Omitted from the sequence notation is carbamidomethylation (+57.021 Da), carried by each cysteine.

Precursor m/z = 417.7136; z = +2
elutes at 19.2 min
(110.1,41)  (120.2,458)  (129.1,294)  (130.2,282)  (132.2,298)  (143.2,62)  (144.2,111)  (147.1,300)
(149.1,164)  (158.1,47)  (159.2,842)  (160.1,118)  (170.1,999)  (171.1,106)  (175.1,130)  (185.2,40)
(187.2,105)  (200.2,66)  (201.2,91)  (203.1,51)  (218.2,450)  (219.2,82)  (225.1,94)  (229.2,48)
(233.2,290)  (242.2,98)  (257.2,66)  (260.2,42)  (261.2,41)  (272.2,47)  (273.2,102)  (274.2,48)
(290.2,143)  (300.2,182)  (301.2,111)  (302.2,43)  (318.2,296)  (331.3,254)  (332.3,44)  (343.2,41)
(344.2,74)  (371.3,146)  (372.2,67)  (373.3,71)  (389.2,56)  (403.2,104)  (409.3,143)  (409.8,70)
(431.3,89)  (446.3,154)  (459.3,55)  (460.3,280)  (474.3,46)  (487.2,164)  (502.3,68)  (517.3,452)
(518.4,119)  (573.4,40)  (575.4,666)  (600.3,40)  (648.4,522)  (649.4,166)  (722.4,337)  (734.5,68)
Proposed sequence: WMADLAK [99%]
Precursor error: +2.5 ppm | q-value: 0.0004 | Taxon: Nitrosopumilus maritimus | Observed mass: 833.413 Da
Ion assignments: y1-H2O at 129.1, y1 at 147.1, y2-H2O at 200.2, y2-NH3 at 201.2, y2 at 218.2, a2 at 290.2, b2-H2O at 300.2, b2 at 318.2, y3 at 331.3, b3-H2O at 371.3, b3 at 389.2, y4 at 446.3, y5 at 517.3, y5 isotope at 518.4, y6 at 648.4, y6 isotope at 649.4

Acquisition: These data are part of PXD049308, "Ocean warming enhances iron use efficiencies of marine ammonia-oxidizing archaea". The specimen is from Nitrosopumilus maritimus SCM1. Sample details: strain: SCM1; material: whole cells; medium: trace metal clean medium with 1 mM ammonia. Proteins were proteolysed with trypsin. Measured on Orbitrap Fusion. Low-resolution MS/MS; allow 0.5 m/z on fragment masses.